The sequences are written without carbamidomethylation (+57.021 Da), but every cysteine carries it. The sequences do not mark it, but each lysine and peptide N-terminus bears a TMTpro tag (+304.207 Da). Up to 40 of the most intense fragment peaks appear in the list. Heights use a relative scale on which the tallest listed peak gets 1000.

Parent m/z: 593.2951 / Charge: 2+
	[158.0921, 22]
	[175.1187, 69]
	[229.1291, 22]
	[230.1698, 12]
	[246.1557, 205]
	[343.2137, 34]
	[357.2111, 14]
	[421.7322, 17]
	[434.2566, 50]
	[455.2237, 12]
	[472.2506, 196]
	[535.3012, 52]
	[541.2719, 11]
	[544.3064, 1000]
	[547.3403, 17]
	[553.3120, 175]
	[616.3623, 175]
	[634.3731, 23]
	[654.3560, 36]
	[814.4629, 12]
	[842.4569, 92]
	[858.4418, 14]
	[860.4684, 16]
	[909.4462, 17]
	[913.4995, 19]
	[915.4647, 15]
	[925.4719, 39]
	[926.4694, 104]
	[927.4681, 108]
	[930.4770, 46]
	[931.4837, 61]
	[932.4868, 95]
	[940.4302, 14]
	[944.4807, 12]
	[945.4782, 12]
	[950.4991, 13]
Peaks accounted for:
158.0921	y1-NH3
175.1187	y1
229.1291	y2-NH3
246.1557	y2
434.2566	b1
455.2237	y4-NH3
472.2506	y4
541.2719	y5-H3PO4
544.3064	parent-H3PO4²⁺
547.3403	b2
616.3623	b3-H3PO4
654.3560	y6-H3PO4
842.4569	b5-H3PO4
913.4995	b6-H3PO4
940.4302	b5
Plausible peptides:
#1 ELS(ph)PEAR 99%
Modifications: phosphorylation on S3
Elemental formula: C41[13C]7H82N11[15N]2O19P
Mass error: -0.6 ppm
Intensity explained: 69%
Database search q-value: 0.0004
Source protein: Coiled-coil domain-containing protein 167 (CCDC167, Q9P0B6)
Protein positions: 40-46
Taxon: Homo sapiens
Measured neutral mass: 1184.576 Da
Stretches of unproven order: P4-E5

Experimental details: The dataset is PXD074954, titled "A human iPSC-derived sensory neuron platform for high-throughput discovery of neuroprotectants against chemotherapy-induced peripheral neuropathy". The sample was obtained from Homo sapiens. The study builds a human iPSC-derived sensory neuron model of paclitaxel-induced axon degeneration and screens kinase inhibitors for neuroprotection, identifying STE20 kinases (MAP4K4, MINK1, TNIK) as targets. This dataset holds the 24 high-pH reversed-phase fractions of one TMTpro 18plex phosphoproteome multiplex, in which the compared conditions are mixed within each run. Recorded for this sample: run type: fraction series; extract: Fe-NTA phosphopeptide enrichment; fraction: 17. The proteins had been digested by trypsin. Tandem mass spectra were obtained on Orbitrap Ascend by means of HCD fragmentation.